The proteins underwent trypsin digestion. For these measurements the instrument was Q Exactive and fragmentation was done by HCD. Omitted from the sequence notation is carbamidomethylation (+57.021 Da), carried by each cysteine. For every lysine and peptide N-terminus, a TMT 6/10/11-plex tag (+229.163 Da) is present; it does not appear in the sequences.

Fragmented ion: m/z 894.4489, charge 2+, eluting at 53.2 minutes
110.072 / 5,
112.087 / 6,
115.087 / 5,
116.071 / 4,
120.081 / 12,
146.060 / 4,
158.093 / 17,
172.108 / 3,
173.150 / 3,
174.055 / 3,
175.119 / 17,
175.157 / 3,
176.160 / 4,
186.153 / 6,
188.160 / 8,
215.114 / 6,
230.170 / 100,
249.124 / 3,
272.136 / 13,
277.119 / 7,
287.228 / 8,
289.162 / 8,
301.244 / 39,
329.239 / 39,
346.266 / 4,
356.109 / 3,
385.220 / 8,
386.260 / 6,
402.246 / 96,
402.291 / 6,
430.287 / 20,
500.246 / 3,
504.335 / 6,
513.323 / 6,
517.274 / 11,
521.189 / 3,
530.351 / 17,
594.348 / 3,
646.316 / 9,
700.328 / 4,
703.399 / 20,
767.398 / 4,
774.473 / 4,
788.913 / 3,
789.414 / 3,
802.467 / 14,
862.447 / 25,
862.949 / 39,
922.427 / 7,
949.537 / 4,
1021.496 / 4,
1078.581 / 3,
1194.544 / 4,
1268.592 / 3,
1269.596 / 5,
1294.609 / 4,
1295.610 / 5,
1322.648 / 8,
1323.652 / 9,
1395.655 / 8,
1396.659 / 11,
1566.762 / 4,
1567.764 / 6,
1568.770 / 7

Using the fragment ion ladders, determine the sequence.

The precursor appears at m/z 894.4489 with charge 2+; its neutral mass is 1786.883 Da.

Reading from the C-terminal end, the y series starts at water plus a proton (19.018):
y1 175.119: +156.101 = R
y(n) 289.162: +114.043 = perhaps N, or G + G
y(n) 402.246: +113.084 = L/I
y(n) 517.274: +115.028 = D
y(n) 646.316: +129.042 = E
y(n) 922.427: +276.111 = maybe E + F; order not shown
y(n) 1021.496: +99.069 = V
Intact peptide (MH+) less the final y ion: 766.39 = an unread stretch

Take a proton (1.007) as the start and read the b series from the N-terminus:
b1 329.239: +328.232 = V with the terminal +229.16
b2 430.287: +101.048 = T
b(n) 767.398: +337.111 = an unread stretch

From these steps alone: VT(337.111 Da)V(276.111 Da)EDL(114.043 Da)R. I and L are not distinguished.

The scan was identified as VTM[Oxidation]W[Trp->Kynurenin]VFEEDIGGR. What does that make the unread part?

337.111 Da is M[Oxidation]W[Trp->Kynurenin], whose residues add up to 337.110.
276.111 Da is FE, whose residues add up to 276.111.
114.043 Da is GG, whose residues add up to 114.043.
Whole peptide: calculated 1786.876 Da, measured 1786.883.

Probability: 90%
Assignments: 112.087 is R-NH3 immonium | 120.081 is F immonium | 158.093 is y1-NH3 | 175.119 is y1 | 215.114 is y2-NH3 | 230.170 is intact tag | 249.124 is internal-FE-CO | 272.136 is y3-NH3 | 277.119 is internal-FE | 289.162 is y3 | 301.244 is a1 | 329.239 is b1 | 385.220 is y4-NH3 | 402.246 is y4 | 402.291 is a2 | 430.287 is b2 | 500.246 is y5-NH3 | 513.323 is b3-CH4SO | 517.274 is y5 | 521.189 is internal-FEED | 646.316 is y6 | 703.399 is b4-CH4SO | 767.398 is b4 | 802.467 is b5-CH4SO | 862.447 is parent-CH4SO(2+) | 862.949 is parent-CH4SO(2+) isotope | 922.427 is y8 | 949.537 is b6-CH4SO | 1021.496 is y9 | 1078.581 is b7-CH4SO | 1194.544 is y10-NH3 | 1294.609 is y11-CH4SO | 1295.610 is y11-CH4SO isotope | 1322.648 is b9-CH4SO | 1323.652 is b9-CH4SO isotope | 1395.655 is y12-CH4SO | 1396.659 is y12-CH4SO isotope